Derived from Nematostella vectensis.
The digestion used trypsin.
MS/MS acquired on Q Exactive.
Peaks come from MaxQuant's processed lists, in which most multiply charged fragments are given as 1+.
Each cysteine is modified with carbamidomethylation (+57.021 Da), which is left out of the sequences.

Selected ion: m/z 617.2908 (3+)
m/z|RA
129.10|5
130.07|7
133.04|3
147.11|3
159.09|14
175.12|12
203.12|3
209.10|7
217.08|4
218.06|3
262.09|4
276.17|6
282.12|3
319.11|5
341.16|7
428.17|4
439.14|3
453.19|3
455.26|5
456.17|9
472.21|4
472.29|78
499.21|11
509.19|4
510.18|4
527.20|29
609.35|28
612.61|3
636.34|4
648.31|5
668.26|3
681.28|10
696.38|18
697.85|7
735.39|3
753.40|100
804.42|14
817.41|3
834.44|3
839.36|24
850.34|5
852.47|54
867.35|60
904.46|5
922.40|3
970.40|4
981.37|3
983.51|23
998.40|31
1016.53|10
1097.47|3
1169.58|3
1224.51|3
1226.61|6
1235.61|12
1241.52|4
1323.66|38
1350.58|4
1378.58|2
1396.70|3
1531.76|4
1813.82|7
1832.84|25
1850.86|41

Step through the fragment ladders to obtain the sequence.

The precursor, m/z 617.2908 with charge state 3+, has neutral mass 1848.851 Da.

y-ion ladder, read starting at the C-terminus, from H2O plus a proton (19.018):
y1 175.12: +156.10 = R
y(n) 472.29: +297.17 = residues not identified by this step
y(n) 609.35: +137.06 = H
y(n) 696.38: +87.03 = S
y(n) 753.40: +57.02 = G
y(n) 852.47: +99.07 = V
y(n) 983.51: +131.04 = M
y(n) 1169.58: +186.07 = W
y(n) 1226.61: +57.03 = G
y(n) 1323.66: +97.05 = P
y(n) 1531.76: +208.10 = a mass that would fit A + H
Remaining mass between the last y ion and MH+: 318.10 = residues not identified by this step

The b series is read from the N-terminus and starts from a proton (1.007):
b2 218.06: +217.05 = a mass that would fit C(+57.02) + G
b3 319.11: +101.05 = T
b4 456.17: +137.06 = H
b5 527.20: +71.03 = A
b7 681.28: +154.08 = a mass that would fit G + P
b8 867.35: +186.07 = W
b9 998.40: +131.05 = M
b10 1097.47: +99.07 = V
b12 1241.52: +144.05 = a mass that would fit G + S
b13 1378.58: +137.06 = H

Result: [217.05 Da]THAPGWMVGSH[297.17 Da]R, incomplete where a mass is shown.

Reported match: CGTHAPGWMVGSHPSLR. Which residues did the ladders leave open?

217.05 = C[Carbamidomethyl]G (calculated 217.052)
297.17 = PSL (calculated 297.169)
Whole peptide: calculated 1848.851 Da, measured 1848.851.

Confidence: confident, 99%
Marked peaks: 133.04 [a1] | 159.09 [W immonium] | 175.12 [y1] | 209.10 [internal HA] | 218.06 [b2] | 282.12 [internal GSH] | 319.11 [b3] | 341.16 [internal PGW] | 428.17 [a4] | 455.26 [y4-NH3] | 456.17 [b4] | 472.29 [y4] | 499.21 [a5] | 509.19 [b5-H2O] | 527.20 [b5] | 609.35 [y5] | 681.28 [b7] | 696.38 [y6] | 697.85 [y13^2] | 735.39 [y7-H2O] | 753.40 [y7] | 839.36 [a8] | 852.47 [y8] | 867.35 [b8] | 970.40 [a9] | 983.51 [y9] | 998.40 [b9] | 1097.47 [b10] | 1169.58 [y10] | 1226.61 [y11] | 1241.52 [b12] | 1323.66 [y12] | 1350.58 [a13] | 1378.58 [b13] | 1531.76 [y14]